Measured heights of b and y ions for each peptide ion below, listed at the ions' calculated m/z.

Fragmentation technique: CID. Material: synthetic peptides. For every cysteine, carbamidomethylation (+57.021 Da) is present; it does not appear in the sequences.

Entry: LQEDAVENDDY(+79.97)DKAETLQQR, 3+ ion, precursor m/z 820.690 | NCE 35
242.150 5 b2
371.193 4 b3
423.227 1 y7 2+
431.236 3 y3
486.219 3 b4
487.275 3 y8 2+
544.320 3 y4
557.257 5 b5
645.368 8 y5
656.325 11 b6
666.303 6 y10 2+
723.817 6 y11 2+
774.410 5 y6
781.330 11 y12 2+
785.368 9 b7
838.352 21 y13 2+
843.830 2 b14 2+
845.448 4 y7
899.411 2 b8
902.873 30 y14 2+
908.351 4 b15 2+
952.407 34 y15 2+
973.543 2 y8
987.926 26 y16 2+
1014.437 2 b9
1045.439 22 y17 2+
1079.447 1 b18 2+
1109.960 100 y18 2+
1129.464 3 b10

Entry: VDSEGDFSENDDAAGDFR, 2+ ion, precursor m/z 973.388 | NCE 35
302.135 1 b3
322.187 39 y2
431.177 4 b4
437.214 5 y3
488.199 1 b5
494.236 30 y4
565.273 32 y5
603.226 9 b6
636.310 30 y6
672.279 4 y12 2+
750.294 20 b7
751.337 33 y7
758.303 5 y14 2+
822.824 10 y15 2+
837.326 8 b8
866.364 70 y8
923.854 5 y17 2+
980.407 16 y9
1080.412 7 b10
1109.449 37 y10
1195.439 11 b11
1196.481 100 y11
1310.465 12 b12
1343.550 39 y12
1381.503 10 b13
1452.540 14 b14
1458.577 10 y13
1509.561 2 b15
1515.598 26 y14
1624.588 16 b16
1644.641 1 y15
1771.657 4 b17

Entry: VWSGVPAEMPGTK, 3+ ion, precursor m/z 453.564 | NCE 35
201.621 4 y4 2+
267.141 4 y5 2+
286.155 19 b2
331.663 2 y6 2+
402.235 22 y4
415.707 89 y8 2+
430.208 6 b4
465.242 2 y9 2+
529.277 100 b5
533.275 17 y5
537.268 6 y11 2+
626.330 5 b6
630.308 2 y12 2+
662.318 18 y6
697.367 12 b7
733.355 6 y7
826.409 40 b8
830.408 2 y8
957.450 2 b9

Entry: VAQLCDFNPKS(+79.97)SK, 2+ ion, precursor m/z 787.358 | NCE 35
234.145 10 y2
299.171 25 b3
370.671 2 y6 2+
401.143 27 y3
412.255 18 b4
444.205 2 y7 2+
529.238 14 y4
572.286 14 b5
581.734 6 y9 2+
587.290 1 b10 2+
626.291 100 y5
638.276 7 y10 2+
670.789 3 b11 2+
687.313 42 b6
702.305 30 y11 2+
714.305 11 b12 2+
737.823 38 y12 2+
740.334 54 y6
834.381 22 b7
887.402 39 y7
948.424 81 b8
1002.429 35 y8
1045.477 3 b9
1162.460 22 y9
1173.572 56 b10
1275.544 13 y10
1427.603 3 b12

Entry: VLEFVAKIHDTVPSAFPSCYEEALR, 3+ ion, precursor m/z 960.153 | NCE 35
342.202 3 b3
359.240 2 y3
390.698 1 y6 2+
488.283 2 y4
489.271 6 b4
519.311 1 b9 2+
562.756 8 y9 2+
576.824 2 b10 2+
588.339 9 b5
617.325 3 y5
627.348 7 b11 2+
636.290 8 y10 2+
659.376 10 b6
671.808 2 y11 2+
676.882 14 b12 2+
715.324 3 y12 2+
725.409 4 b13 2+
763.851 91 y13 2+
768.925 5 b14 2+
780.389 7 y6
787.471 3 b7
804.443 13 b15 2+
813.385 6 y14 2+
863.909 15 y15 2+
877.977 39 b16 2+
900.555 6 b8
921.422 7 y16 2+
926.504 9 b17 2+
940.419 7 y7
970.020 1 b18 2+
989.952 7 y17 2+
1027.451 9 y8
1037.614 5 b9
1046.494 2 y18 2+
1050.035 3 b19 2+
1110.541 4 y19 2+
1124.504 100 y9
1131.567 2 b20 2+
1146.060 11 y20 2+
1152.641 5 b10
1195.594 5 y21 2+
1253.689 4 b11
1260.609 4 b22 2+
1269.128 3 y22 2+
1271.573 25 y10
1296.128 2 b23 2+
1333.650 4 y23 2+
1342.610 7 y11
1352.757 49 b12
1429.642 4 y12
1526.694 44 y13
1607.879 3 b15
1754.948 3 b16

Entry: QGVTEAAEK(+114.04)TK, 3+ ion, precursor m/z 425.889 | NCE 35
147.113 7 y1
186.087 1 b2
245.653 7 y3 2+
248.160 44 y2
285.156 22 b3
310.174 22 y4 2+
345.693 86 y5 2+
381.211 63 y6 2+
386.203 7 b4
445.733 22 y7 2+
490.298 80 y3
496.256 41 y8 2+
515.246 32 b5
545.791 8 y9 2+
565.278 5 b10 2+
574.301 6 y10 2+
586.283 44 b6
619.341 100 y4
657.320 13 b7
690.378 30 y5
761.415 8 y6
786.363 5 b8

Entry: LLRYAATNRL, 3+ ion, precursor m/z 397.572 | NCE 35
132.102 8 y1
201.627 1 y3 2+
227.175 15 b2
252.150 31 y4 2+
273.674 5 b4 2+
288.203 22 y2
309.192 48 b5 2+
323.188 7 y6 2+
344.711 57 b6 2+
383.277 20 b3
402.246 24 y3
404.719 1 y7 2+
452.256 2 b8 2+
482.770 99 y8 2+
503.294 100 y4
530.307 73 b9 2+
539.312 64 y9 2+
546.340 9 b4
574.331 38 y5
617.377 24 b5
645.368 3 y6
688.414 16 b6

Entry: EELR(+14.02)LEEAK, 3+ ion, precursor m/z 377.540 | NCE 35
147.113 7 y1
174.100 2 y3 2+
218.150 27 y2
238.621 4 y4 2+
259.092 3 b2
271.650 1 b4 2+
295.163 19 y5 2+
328.192 3 b5 2+
347.193 100 y3
380.222 53 y6 2+
436.764 34 y7 2+
457.235 32 b7 2+
476.235 57 y4
492.753 3 b8 2+
501.285 4 y8 2+
542.293 24 b4
589.319 38 y5
655.377 1 b5

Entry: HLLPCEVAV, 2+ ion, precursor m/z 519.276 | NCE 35
189.123 6 y2
288.192 1 y3
364.234 4 b3
375.684 1 b6 2+
425.218 28 b7 2+
461.287 100 b4
674.318 5 y6
750.360 5 b6
849.429 18 b7
920.466 8 b8

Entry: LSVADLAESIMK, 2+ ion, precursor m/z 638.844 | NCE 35
201.123 8 b2
278.153 17 y2
300.192 13 b3
371.229 23 b4
391.237 23 y3
396.220 3 y7 2+
478.269 60 y4
486.256 20 b5
489.252 12 y9 2+
538.786 65 y10 2+
582.302 15 y11 2+
599.340 35 b6
607.312 75 y5
670.377 13 b7
678.349 89 y6
791.433 43 y7
799.420 19 b8
886.452 13 b9
906.460 100 y8
977.497 93 y9
999.536 5 b10
1076.566 45 y10
1130.576 13 b11
1163.598 12 y11

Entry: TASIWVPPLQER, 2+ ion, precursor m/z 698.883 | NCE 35
373.208 2 b4
512.782 2 y8 2+
559.287 5 b5
569.324 2 y9 2+
612.840 2 y10 2+
642.357 2 y5
658.356 36 b6
739.410 100 y6
838.478 15 y7
965.545 1 b9
1024.557 16 y8